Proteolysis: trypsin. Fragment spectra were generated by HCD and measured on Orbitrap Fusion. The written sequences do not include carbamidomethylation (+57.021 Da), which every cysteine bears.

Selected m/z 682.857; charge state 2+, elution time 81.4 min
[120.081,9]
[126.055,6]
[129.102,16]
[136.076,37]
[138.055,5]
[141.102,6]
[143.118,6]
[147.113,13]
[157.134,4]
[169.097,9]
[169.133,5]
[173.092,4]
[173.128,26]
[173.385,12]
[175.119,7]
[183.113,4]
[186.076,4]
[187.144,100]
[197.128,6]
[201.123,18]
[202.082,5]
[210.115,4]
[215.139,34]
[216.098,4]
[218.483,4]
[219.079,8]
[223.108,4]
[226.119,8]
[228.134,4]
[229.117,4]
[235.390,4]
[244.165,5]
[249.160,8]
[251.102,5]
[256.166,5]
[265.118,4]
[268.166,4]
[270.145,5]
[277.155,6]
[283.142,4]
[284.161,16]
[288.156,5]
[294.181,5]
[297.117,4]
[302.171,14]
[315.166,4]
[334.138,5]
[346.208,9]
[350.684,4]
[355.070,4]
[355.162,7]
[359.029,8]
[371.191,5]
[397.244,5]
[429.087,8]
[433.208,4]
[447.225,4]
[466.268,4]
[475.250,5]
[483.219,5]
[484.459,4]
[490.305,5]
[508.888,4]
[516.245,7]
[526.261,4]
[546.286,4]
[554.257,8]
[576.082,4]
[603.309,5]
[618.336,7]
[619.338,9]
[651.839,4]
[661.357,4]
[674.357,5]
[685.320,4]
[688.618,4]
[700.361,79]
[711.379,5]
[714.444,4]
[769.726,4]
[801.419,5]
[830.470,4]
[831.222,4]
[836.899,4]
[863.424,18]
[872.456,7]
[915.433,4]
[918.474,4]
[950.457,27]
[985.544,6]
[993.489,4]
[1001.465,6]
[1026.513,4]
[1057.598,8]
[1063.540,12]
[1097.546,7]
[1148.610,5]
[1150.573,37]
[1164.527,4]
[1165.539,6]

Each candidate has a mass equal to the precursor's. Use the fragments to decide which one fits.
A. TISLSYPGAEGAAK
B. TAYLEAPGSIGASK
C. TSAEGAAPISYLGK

The answer is A, TISLSYPGAEGAAK. b and y ions matched in the spectrum: 13 for A, 3 for B and 2 for C.

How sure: confident
Labelled peaks:
m/z 147.113: y1
m/z 346.208: y4
m/z 475.250: y5
m/z 546.286: y6
m/z 603.309: y7
m/z 700.361: y8
m/z 350.684: y8++
m/z 863.424: y9
m/z 950.457: y10
m/z 1063.540: y11
m/z 1150.573: y12
m/z 215.139: b2
m/z 302.171: b3
m/z 129.102: y1-H2O
m/z 201.123: y2-NH3
m/z 197.128: b2-H2O
m/z 284.161: b3-H2O
m/z 397.244: b4-H2O
m/z 801.419: b8-H2O
m/z 872.456: b9-H2O
m/z 187.144: a2
m/z 223.108: SY-CO internal
m/z 226.119: PGA internal
m/z 251.102: SY internal
m/z 270.145: SLS-H2O internal
m/z 288.156: SLS internal
m/z 355.162: PGAE internal
m/z 483.219: PGAEGA internal
m/z 136.076: immonium Y